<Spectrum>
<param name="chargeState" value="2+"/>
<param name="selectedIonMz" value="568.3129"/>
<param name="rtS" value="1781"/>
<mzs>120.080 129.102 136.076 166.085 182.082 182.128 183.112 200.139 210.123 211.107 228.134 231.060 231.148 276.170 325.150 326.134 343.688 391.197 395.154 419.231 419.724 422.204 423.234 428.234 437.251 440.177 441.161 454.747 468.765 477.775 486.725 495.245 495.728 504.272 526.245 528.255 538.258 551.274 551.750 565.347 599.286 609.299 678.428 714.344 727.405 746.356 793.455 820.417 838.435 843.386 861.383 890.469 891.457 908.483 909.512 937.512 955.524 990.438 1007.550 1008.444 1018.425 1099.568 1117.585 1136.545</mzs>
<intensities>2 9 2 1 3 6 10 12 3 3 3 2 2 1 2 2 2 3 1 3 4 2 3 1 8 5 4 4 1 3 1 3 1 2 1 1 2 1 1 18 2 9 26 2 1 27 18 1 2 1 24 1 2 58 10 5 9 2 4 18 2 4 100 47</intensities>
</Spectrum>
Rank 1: QVDDIKRVY [firm]
Theoretical neutral mass: 1134.6033 Da | Error: +7.0 ppm | Cleavages seen: 8 of 8 | Protein match: RuvB-like 2 (RUVBL2, Q9Y230) | Location: 422-430 | Order not shown by the fragments: none
Ion assignments:
- imm. Y, 136.076
- y1, 182.082
- a2, 200.139
- b2-H2O, 210.123
- b2-NH3, 211.107
- b2, 228.134
- b3-H2O, 325.150
- b3-NH3, 326.134
- b7-H2O^2, 419.231
- b7-NH3^2, 419.724
- b7^2, 428.234
- y3, 437.251
- b4-H2O, 440.177
- b4-NH3, 441.161
- y7^2, 454.747
- b8-H2O^2, 468.765
- b8^2, 477.775
- y8^2, 504.272
- y4, 565.347
- y5, 678.428
- y6, 793.455
- b7-NH3, 838.435
- y7-H2O, 890.469
- y7-NH3, 891.457
- y7, 908.483
- b8-NH3, 937.512
- y8, 1007.550
Likely also present: KFDHADRTF (2+), giving y1 166.085, b2 276.170, b3 391.197, y3 423.234, b4 528.255, y4 538.258, y5 609.299, y6 746.356, y7 861.383

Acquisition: Species: Homo sapiens. Conditions of this sample: strain: C1R.B*35:01; material: B-lymphoblastoid cells; genotype: transfected with HLA-B*35:01; treatment: uninfected; extract: HLA class I peptides immunopurified with W6/32 antibody; fraction: pool 2. No protease digestion was performed before the peptides were measured. Tandem mass spectra were obtained on Q Exactive.